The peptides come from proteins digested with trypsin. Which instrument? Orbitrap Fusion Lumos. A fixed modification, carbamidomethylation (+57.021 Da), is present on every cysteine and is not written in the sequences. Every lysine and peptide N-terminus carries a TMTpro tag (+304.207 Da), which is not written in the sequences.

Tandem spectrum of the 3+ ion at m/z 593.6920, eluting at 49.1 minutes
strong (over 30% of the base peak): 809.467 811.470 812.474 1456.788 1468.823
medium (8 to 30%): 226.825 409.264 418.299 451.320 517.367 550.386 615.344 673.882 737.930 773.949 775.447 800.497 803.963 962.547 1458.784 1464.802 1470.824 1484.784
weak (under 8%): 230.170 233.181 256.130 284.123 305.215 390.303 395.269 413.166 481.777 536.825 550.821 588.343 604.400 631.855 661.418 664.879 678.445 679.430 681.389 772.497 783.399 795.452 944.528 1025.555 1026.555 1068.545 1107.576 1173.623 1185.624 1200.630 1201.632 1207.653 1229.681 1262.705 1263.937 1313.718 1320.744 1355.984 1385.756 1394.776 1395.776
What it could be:
1. LVSGRPGEEVK	99%
Modified residues: only the fixed ones; Calculated monoisotopic mass: 1778.0547 Da; Bond coverage: 8 of 10; Neutral mass: 1778.054 Da
Interpreted peaks:
284.123: int(PGE)
305.215: cleaved tag
390.303: a1
409.264: b5^2
413.166: int(PGEE)
418.299: b1
451.320: y1
481.777: y6^2
517.367: b2
550.386: y2
550.821: b8^2
588.343: y8^2
604.400: b3
615.344: b9^2
631.855: y9^2
661.418: b4
664.879: b10^2
679.430: y3
681.389: y10^2
800.497: b5-17
962.547: y6
1229.681: b9
1262.705: y9